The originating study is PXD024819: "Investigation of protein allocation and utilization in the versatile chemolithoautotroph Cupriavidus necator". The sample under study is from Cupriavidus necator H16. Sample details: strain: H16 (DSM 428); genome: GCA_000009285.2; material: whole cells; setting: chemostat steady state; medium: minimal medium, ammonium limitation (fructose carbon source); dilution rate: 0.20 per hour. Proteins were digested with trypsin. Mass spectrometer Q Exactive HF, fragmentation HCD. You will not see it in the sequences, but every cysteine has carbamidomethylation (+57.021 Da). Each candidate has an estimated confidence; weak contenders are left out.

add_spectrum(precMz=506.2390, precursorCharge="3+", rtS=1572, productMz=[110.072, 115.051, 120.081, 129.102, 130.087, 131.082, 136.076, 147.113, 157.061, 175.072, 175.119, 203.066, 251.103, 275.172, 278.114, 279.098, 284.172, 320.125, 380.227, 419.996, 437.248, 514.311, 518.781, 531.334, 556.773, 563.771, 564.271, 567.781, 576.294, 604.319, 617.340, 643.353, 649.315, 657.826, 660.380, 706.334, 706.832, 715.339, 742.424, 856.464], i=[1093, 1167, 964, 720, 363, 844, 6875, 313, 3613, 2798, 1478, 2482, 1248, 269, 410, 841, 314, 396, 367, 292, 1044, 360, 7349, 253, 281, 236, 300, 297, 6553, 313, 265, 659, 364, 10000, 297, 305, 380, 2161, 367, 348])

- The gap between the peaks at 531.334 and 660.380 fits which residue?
  Delta = 129.046; match: glutamate (E) (residue mass 129.043).

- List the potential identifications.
  SDYDYNVEVTRR
Chance of being right: 99%

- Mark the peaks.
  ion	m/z
y10++	657.826
y8++	518.781
imm. Y	136.076
y9++	576.294
a2	175.072
b2	203.066
y11++	715.339
y1	175.119
internal DY-CO	251.103
y7++	437.248
internal DY	279.098
y5-NH3	643.353
internal YN	278.114
y11-NH3++	706.832
y6++	380.227
y6-NH3	742.424
y10-NH3++	649.315
y4-NH3	514.311
y7-NH3	856.464
y11-H2O++	706.334
y5	660.380
y9-NH3++	567.781
y4	531.334

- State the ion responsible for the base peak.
  Identity of m/z 657.826: y10++ - the last 10 residues (YDYNVEVTRR), charge 2+.

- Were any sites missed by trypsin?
  The number of missed sites is 1: after R11.